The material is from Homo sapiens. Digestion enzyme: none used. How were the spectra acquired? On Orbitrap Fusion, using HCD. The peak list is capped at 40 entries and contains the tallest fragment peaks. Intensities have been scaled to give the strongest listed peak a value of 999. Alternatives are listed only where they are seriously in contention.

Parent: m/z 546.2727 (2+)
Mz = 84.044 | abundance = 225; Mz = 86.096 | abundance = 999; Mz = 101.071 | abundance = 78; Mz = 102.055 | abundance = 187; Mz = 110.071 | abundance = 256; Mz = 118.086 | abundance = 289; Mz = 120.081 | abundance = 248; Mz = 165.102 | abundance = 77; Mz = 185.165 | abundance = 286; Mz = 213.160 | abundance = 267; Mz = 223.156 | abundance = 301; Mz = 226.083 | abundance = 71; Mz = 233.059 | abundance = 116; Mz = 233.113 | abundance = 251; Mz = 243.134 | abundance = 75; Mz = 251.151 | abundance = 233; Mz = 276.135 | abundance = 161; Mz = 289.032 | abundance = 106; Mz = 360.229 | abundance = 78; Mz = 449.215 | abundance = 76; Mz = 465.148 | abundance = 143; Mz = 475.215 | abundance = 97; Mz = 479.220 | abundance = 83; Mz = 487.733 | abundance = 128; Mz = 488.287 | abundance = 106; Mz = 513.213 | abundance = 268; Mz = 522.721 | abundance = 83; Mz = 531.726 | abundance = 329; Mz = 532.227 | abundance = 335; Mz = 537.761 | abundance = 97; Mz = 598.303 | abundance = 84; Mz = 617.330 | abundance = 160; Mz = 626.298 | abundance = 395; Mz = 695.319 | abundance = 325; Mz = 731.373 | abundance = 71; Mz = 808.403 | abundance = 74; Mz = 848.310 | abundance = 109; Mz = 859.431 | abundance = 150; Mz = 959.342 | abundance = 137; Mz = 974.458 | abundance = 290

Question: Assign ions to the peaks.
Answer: 118.09 (y(1) +V), 233.11 (y(2) +D), 475.22 (y(4) +NQ), 213.16 (b(2) +VL), 360.23 (b(3) +F), 488.29 (b(4) +Q), 617.33 (b(5) +E), 731.37 (b(6) +N), 859.43 (b(7) +Q), 974.46 (b(8) +D), 185.17 (a(2)), 537.76 (prec-NH3^2), 276.14 (internal FQ), 84.04 (imm. E-H2O), 86.10 (imm. L/I), 101.07 (imm. Q), 102.06 (imm. E), 120.08 (imm. F)

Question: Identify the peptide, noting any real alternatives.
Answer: VLFQENQDV
Certainty: very strong, 99%

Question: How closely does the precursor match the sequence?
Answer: +1.2 ppm, based on a calculated m/z of 546.2720.

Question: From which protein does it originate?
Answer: Vacuolar protein sorting-associated protein 53 homolog (VPS53, Q5VIR6), residues 270 to 278.

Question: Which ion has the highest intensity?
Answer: The m/z 86.096 peak is imm. L/I, meaning the immonium ion of leucine or isoleucine.

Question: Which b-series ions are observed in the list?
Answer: b2, b3, b4, b5, b6, b7 and b8.